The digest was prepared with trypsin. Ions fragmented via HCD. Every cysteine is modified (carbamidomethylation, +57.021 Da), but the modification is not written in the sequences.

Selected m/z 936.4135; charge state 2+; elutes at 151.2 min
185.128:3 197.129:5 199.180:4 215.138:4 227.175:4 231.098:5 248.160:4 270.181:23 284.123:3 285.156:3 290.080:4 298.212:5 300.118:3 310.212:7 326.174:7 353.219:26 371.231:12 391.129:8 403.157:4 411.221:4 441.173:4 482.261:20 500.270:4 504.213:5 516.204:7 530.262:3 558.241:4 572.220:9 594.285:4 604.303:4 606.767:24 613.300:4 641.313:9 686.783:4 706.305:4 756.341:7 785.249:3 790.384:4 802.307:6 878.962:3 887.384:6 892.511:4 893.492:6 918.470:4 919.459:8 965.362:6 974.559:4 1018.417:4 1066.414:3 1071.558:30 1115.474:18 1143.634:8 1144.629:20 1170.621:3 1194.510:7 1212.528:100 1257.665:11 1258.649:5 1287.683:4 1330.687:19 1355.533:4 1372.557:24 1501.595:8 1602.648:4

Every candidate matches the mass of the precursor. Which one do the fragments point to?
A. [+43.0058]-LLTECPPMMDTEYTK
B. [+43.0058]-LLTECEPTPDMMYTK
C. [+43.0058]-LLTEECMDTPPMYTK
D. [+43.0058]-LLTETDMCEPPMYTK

A, i.e. [+43.0058]-LLTECPPMMDTEYTK. The counts of b and y ions that match are 17 for A, 11 for B, 9 for C and 9 for D.

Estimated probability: 99%
Annotation:
y2	248.16
y3	411.22
y5	641.31
y6	756.34
y7	887.38
y8	1018.42
y9	1115.47
y9²⁺	558.24
y10	1212.53
y10²⁺	606.77
y11	1372.56
y11²⁺	686.78
y12	1501.60
y13	1602.65
b2	270.18
b3	371.23
b4	500.27
y10-H2O	1194.51
y11-NH3	1355.53
b3-H2O	353.22
b4-H2O	482.26
LT-H2O internal	197.13
LT internal	215.14
TE internal	231.10
EC internal	290.08
TEC internal	391.13
LTEC internal	504.21
PPMMD internal	572.22